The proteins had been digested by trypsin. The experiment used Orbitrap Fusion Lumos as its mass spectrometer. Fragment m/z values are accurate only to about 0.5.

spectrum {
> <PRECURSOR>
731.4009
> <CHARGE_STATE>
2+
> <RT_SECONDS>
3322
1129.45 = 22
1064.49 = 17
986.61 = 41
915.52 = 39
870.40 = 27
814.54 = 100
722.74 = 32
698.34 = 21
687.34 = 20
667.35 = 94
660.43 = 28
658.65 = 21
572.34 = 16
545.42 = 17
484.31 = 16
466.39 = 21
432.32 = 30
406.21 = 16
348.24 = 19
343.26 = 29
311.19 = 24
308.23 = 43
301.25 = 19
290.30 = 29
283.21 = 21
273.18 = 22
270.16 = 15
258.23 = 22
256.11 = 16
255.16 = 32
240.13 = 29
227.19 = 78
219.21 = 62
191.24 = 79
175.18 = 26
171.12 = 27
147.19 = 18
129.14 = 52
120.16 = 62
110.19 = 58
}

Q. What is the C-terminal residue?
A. Lysine, symbol K.

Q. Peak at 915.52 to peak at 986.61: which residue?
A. Measured gap 71.09 versus residue mass 71.04: a match to alanine (A).

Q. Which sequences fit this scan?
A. {"AFEQATPATITLAK": "99%"}

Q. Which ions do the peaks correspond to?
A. imm F at 120.16 | y1-18 at 129.14 | y1 at 147.19 | a2 at 191.24 | b2 at 219.21 | b3 at 348.24 | y4 at 432.32 | y5 at 545.42 | precursor-18^2+ at 722.74 | y8 at 814.54 | y9 at 915.52 | y10 at 986.61